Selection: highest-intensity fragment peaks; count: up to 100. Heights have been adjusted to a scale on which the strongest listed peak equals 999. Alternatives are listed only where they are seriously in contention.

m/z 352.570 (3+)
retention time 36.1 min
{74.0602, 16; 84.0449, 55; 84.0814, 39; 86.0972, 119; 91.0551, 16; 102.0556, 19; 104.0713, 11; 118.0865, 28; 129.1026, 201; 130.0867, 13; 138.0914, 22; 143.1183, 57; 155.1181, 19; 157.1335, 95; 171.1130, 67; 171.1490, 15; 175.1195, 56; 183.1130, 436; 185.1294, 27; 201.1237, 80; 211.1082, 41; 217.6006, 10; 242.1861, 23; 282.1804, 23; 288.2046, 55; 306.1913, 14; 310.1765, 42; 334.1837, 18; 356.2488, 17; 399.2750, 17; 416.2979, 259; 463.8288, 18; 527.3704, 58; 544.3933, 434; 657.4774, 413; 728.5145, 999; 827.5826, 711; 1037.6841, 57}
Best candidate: EVVALKKIR
Match probability: 99%
Calculated monoisotopic mass: 1054.6863 Da
Bonds covered: 8 of 8
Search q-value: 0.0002
From protein: Cyclin-dependent kinase 2 (CDK2, P24941)
Residues: 28-36
Assignments: 728.5145 (y6), 827.5826 (y7), 544.3933 (y4), 657.4774 (y5), 416.2979 (y3), 86.0972 (imm. L/I), 157.1335 (internal AL-CO), 201.1237 (a2), 171.1130 (internal VA), 527.3704 (y4-NH3), 143.1183 (internal VA-CO), 175.1195 (y1), 288.2046 (y2), 84.0449 (imm. E-H2O), 310.1765 (b3-H2O), 211.1082 (b2-H2O), 84.0814 (imm. K-NH3), 185.1294 (internal AL), 242.1861 (internal LK), 102.0556 (a1), 463.8288 (y8²⁺), 356.2488 (y6-NH3²⁺), 399.2750 (y3-NH3)

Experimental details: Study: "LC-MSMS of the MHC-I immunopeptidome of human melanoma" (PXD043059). Sample from Homo sapiens. Conditions of this sample: extract: MHC class I immunoprecipitated peptides. No enzymatic digestion preceded the measurement of these peptides. MS used: orbitrap.